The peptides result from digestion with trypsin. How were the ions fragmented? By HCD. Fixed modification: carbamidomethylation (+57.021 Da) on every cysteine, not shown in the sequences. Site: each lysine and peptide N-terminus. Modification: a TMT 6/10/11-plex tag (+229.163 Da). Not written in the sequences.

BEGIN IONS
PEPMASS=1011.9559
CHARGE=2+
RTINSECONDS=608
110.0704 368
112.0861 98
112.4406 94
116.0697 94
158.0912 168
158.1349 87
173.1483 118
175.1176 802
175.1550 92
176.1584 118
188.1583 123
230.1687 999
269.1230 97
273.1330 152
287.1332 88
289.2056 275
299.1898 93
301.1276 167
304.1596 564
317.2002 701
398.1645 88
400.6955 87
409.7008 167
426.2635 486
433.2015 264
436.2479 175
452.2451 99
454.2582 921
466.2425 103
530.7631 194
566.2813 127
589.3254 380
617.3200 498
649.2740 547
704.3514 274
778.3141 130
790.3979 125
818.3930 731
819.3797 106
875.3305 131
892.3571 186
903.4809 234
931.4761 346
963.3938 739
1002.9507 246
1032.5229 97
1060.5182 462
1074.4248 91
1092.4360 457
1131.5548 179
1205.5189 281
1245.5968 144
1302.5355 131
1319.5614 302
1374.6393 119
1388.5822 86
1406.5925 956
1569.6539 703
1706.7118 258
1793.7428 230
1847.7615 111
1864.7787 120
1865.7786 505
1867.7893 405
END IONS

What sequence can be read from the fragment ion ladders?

The precursor at m/z 1011.9559, charge 2+, has a neutral mass of 2021.897 Da.

y-ion ladder, read starting at the C-terminus, from H2O plus a proton (19.018):
y1 175.1176: +156.0998 = R
y2 304.1596: +129.0420 = E
y3 433.2015: +129.0419 = E
y5 649.2740: +216.0725 = a gap consistent with D + T, or E + S
y6 778.3141: +129.0401 = E
y7 892.3571: +114.0430 = N
y8 963.3938: +71.0367 = A
y9 1092.4360: +129.0422 = E
y10 1205.5189: +113.0829 = L/I
y11 1319.5614: +114.0425 = N
y12 1406.5925: +87.0311 = S
y13 1569.6539: +163.0614 = Y
y14 1706.7118: +137.0579 = H
The last y ion falls 316.19 short of MH+, which corresponds to S with the terminal +229.16

b series, read from the N-terminus, beginning at a proton (1.007):
b1 317.2002: +316.1929 = S with the terminal +229.16
b2 454.2582: +137.0580 = H
b3 617.3200: +163.0618 = Y
b4 704.3514: +87.0314 = S
b5 818.3930: +114.0416 = N
b6 931.4761: +113.0831 = L/I
b7 1060.5182: +129.0421 = E
b8 1131.5548: +71.0366 = A
b9 1245.5968: +114.0420 = N
b10 1374.6393: +129.0425 = E

Partial sequence: SHYSNLEANE[216.0725 Da]EER. L is written for L/I.

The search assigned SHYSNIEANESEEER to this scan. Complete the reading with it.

- SE: calculated 216.075, observed 216.0725
The peptide's calculated mass is 2021.913 Da.

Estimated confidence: 0.99
Marked peaks:
* 175.1176 = y1
* 304.1596 = y2
* 433.2015 = y3
* 649.2740 = y5
* 778.3141 = y6
* 892.3571 = y7
* 963.3938 = y8
* 1092.4360 = y9
* 1205.5189 = y10
* 1319.5614 = y11
* 1406.5925 = y12
* 1569.6539 = y13
* 1706.7118 = y14
* 317.2002 = b1
* 454.2582 = b2
* 617.3200 = b3
* 704.3514 = b4
* 818.3930 = b5
* 931.4761 = b6
* 1060.5182 = b7
* 530.7631 = b7(2+)
* 1131.5548 = b8
* 566.2813 = b8(2+)
* 1245.5968 = b9
* 1374.6393 = b10
* 158.0912 = y1-17
* 287.1332 = y2-17
* 875.3305 = y7-17
* 1074.4248 = y9-18
* 1302.5355 = y11-17
* 1388.5822 = y12-18
* 436.2479 = b2-18
* 289.2056 = a1
* 426.2635 = a2
* 589.3254 = a3
* 790.3979 = a5
* 903.4809 = a6
* 1032.5229 = a7
* 1002.9507 = prec-18(2+)
* 273.1330 = int(HY-28)
* 301.1276 = int(HY)
* 110.0704 = imm. H
* 112.0861 = imm. R-17
* 230.1687 = intact tag